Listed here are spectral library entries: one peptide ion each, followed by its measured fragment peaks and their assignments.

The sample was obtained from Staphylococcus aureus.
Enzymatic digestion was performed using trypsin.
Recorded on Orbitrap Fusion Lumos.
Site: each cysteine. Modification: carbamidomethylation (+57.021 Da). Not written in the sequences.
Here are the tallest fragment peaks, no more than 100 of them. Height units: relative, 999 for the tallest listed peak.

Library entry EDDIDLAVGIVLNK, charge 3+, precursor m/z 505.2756
129.103 81 y1-H2O
143.118 113 AV-CO internal
147.113 44 y1
171.113 96 AV internal
178.271 32
181.062 18
185.166 30 IV-CO internal
197.742 18
199.072 21
201.124 77 DI-CO internal
213.160 41 IV internal
223.110 24
223.766 19
225.162 20
226.119 55
229.119 90 DI internal
237.158 26 y4^2+
244.131 54 y2-NH3
261.157 278 y2
261.185 27
270.183 245 VGI internal
300.156 63 DLA internal
301.060 28
327.203 40 VLN internal
339.206 32
342.094 91 b3-H2O
344.147 104 DDI internal
357.214 35 y3-NH3
360.106 65 b3
369.253 38 VGIV internal
374.242 320 y3
383.268 60 GIVL internal
384.224 26
409.173 41
418.993 31
427.185 191
431.143 40
455.179 100 b4-H2O
459.175 53 DDID internal
473.187 66 b4
473.312 344 y4
544.222 28
570.208 292 b5-H2O
586.393 127 y5
588.220 244 b5
615.234 30
641.244 37
643.297 54
643.418 999 y6
659.259 99
683.289 57 b6-H2O
701.305 115 b6
742.487 212 y7
754.324 40 b7-H2O
772.340 45 b7
813.530 54 y8
1123.260 38
Estimated confidence: high, 99%